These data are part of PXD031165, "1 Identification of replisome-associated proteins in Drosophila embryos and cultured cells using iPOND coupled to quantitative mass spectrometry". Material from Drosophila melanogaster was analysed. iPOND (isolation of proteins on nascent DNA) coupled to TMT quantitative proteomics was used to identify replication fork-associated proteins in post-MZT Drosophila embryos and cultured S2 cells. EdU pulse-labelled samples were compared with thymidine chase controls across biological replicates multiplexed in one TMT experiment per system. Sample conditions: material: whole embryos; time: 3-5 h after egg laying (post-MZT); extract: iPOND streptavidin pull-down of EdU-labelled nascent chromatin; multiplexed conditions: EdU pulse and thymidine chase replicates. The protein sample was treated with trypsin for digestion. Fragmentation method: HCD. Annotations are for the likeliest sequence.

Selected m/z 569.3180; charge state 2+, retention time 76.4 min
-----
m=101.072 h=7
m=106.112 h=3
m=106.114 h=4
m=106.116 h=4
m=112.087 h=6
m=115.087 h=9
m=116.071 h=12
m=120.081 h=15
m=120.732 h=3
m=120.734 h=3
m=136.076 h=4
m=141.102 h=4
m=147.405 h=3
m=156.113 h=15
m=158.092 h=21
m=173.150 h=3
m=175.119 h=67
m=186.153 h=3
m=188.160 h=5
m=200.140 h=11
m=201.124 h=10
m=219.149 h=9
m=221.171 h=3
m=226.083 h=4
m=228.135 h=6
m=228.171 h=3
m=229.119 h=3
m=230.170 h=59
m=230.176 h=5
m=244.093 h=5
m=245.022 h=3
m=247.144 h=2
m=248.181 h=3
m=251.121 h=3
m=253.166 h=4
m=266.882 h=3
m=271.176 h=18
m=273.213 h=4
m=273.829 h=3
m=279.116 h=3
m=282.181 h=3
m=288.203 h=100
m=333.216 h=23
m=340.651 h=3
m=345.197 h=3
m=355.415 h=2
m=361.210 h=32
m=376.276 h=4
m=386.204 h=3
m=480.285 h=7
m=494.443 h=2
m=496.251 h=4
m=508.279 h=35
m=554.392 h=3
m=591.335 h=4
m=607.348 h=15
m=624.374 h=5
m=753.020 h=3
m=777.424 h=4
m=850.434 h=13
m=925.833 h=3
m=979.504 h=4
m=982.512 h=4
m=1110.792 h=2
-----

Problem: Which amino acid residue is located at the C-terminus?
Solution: Arginine (R)

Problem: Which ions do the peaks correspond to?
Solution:
175.119,y1
288.203,y2
777.424,y6
361.210,b1
508.279,b2
607.348,b3
850.434,b5
158.092,y1-NH3
271.176,y2-NH3
386.204,y3-NH3
333.216,a1
480.285,a2
200.140,internal-VQ-CO
201.124,internal-DL-CO
219.149,internal-FV-CO
228.135,internal-VQ
229.119,internal-DL
244.093,internal-QD
247.144,internal-FV
101.072,immonium Q
112.087,immonium R-NH3
120.081,immonium F
230.170,tag ion

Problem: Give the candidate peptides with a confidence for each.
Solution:
  (tmt)-MFVQDLR - 0.90

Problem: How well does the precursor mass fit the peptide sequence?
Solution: m/z (calc) = 569.3180; error = -0.1 ppm.

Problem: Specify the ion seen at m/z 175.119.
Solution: What appears at m/z 175.119 is y1, namely the last residue (R), charge 1+.

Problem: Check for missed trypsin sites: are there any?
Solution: The peptide contains none.